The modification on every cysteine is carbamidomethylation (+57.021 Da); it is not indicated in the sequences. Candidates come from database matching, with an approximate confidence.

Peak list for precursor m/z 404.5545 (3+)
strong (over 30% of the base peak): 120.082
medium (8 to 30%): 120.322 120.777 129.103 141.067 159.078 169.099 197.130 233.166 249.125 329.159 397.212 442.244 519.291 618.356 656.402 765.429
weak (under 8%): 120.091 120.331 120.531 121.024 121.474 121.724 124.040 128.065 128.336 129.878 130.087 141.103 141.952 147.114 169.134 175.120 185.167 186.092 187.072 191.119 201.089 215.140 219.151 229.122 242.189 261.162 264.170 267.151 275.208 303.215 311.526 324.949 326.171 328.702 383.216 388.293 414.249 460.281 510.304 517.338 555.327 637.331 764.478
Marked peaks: {"y_1": 147.114, "y_2": 303.215, "y_4": 519.291, "y_5": 618.356, "y_6": 765.429, "y_6++": 383.216, "b_2": 187.072, "y_1-H2O": 129.103, "y_1-NH3": 130.087, "a_2": 159.078, "immonium F": 120.082}
What it could be:
* GELFFVTDRK	firm, 99%
Modifications: none
Formula: C56H86N14O16
Monoisotopic mass: 1210.6346 Da
Matched intensity: 41%
Bonds covered: 6 of 9
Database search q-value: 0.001
Stretches of unproven order: G1-E2, L3-F4, T7-D8

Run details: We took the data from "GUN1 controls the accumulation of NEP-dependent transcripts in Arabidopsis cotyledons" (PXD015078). The sample material stems from Arabidopsis thaliana. Conditions of this sample: strain: Col-0; genotype: wild type; material: seedlings (cotyledons); treatment: lincomycin; time: 6 days after sowing; extract: soluble protein fraction. The protease used was trypsin. For these measurements the instrument was Q Exactive.